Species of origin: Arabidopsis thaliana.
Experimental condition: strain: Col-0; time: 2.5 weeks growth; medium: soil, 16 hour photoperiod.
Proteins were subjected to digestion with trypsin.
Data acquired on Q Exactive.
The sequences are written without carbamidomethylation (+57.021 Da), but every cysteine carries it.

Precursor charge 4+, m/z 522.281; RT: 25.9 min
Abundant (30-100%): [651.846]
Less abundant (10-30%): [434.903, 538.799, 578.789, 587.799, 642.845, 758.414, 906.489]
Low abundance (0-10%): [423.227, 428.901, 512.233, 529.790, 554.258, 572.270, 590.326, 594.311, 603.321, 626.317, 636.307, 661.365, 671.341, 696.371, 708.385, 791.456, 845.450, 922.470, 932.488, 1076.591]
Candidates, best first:
- EGQSIGVIPEGIDKN(-17.03)GKPHK (very weak)
Assigned peaks: 791.456 = y7; 906.489 = y8; 1076.591 = y10; 538.799 = y10++; 603.321 = y11++; 651.846 = y12++; 434.903 = y12+++; 708.385 = y13++; 572.270 = b6; 671.341 = b7; 529.790 = y10-H2O++; 594.311 = y11-H2O++; 642.845 = y12-H2O++; 554.258 = b6-H2O